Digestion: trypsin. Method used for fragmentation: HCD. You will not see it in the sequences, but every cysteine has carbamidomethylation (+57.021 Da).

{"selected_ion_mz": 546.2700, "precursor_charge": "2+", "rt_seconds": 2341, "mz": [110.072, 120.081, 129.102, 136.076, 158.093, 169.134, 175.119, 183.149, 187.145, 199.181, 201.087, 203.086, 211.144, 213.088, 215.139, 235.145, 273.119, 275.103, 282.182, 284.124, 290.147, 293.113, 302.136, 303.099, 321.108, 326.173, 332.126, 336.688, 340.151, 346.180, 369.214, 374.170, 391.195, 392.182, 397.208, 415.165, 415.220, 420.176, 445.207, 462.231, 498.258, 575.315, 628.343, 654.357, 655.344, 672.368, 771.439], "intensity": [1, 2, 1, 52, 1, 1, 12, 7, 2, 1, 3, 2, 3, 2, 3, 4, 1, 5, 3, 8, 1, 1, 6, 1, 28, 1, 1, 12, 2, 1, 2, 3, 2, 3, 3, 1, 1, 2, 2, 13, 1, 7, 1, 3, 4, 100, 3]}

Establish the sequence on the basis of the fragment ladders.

The precursor is at m/z 546.2700, its charge is 2+, and its neutral mass is 1090.525 Da.

y series | from C-terminus | start H2O + H+ (19.018):
y1 175.119: +156.101 = R
y2 290.147: +115.028 = D
y3 391.195: +101.048 = T
y4 462.231: +71.036 = A
y5 575.315: +113.084 = L/I
y6 672.368: +97.053 = P
y7 771.439: +99.071 = V
Last y ion to MH+: 320.09 = residues left unassigned

b series, N-terminal residue first, counted from a proton (1.007):
b ion 321.108: +320.101 = residues left unassigned
b ion 420.176: +99.068 = V

These singly charged ions give only part of the sequence: [320.101 Da]VPLATDR. Each L may be isoleucine.

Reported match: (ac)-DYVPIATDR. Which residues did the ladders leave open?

Gap 320.101 -> (ac)-DY (320.101)
The whole peptide comes to 1090.529 Da, against 1090.525 measured.

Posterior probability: 0.90
Peaks accounted for: 136.076 (immonium Y), 158.093 (y1-NH3+), 175.119 (y1+), 183.149 (PI-CO internal), 211.144 (PI internal), 273.119 (y2-NH3+), 282.182 (PIA internal), 290.147 (y2+), 293.113 (a2+), 303.099 (b2-H2O+), 321.108 (b2+), 336.688 (y6++), 374.170 (y3-NH3+), 391.195 (y3+), 392.182 (a3+), 420.176 (b3+), 445.207 (y4-NH3+), 462.231 (y4+), 498.258 (PIATD internal), 575.315 (y5+), 654.357 (y6-H2O+), 655.344 (y6-NH3+), 672.368 (y6+), 771.439 (y7+)